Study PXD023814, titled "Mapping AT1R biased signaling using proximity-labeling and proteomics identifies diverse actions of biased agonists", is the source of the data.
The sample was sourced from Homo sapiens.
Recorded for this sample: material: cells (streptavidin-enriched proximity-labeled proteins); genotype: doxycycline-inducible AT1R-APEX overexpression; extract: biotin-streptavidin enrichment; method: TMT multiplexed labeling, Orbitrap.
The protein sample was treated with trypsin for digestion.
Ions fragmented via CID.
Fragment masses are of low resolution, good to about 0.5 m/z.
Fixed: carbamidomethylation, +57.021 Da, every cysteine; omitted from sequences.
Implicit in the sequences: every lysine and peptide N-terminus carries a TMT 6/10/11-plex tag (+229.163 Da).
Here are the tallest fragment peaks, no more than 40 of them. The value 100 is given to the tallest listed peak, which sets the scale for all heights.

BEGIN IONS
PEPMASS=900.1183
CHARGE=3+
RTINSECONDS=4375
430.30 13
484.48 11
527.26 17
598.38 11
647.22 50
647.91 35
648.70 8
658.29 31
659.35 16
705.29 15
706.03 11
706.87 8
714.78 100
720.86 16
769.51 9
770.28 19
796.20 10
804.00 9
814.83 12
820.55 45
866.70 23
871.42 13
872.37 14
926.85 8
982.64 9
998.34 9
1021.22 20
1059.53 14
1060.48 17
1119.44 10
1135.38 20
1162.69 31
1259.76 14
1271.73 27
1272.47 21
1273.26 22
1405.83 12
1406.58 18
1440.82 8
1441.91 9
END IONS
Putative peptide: EAFQPQEPDFPPPPPDLEQLR with a sodium ion in place of a proton (+21.982 Da); the site is not settled (40%); else something unlisted (60%)
Precursor neutral mass: 2697.333 Da
Identified fragments:
430.30 b2
484.48 y8(2+)
527.26 y4-H2O
647.22 b9(2+)
658.29 y5
659.35 y5 iso1
705.29 b4
720.86 b10(2+)
769.51 b11(2+)
820.55 y14(2+)
866.70 b13(2+)
1021.22 b16(2+)
1059.53 b7
1135.38 y19(2+)
1405.83 y12
1440.82 b10
1441.91 b10 iso1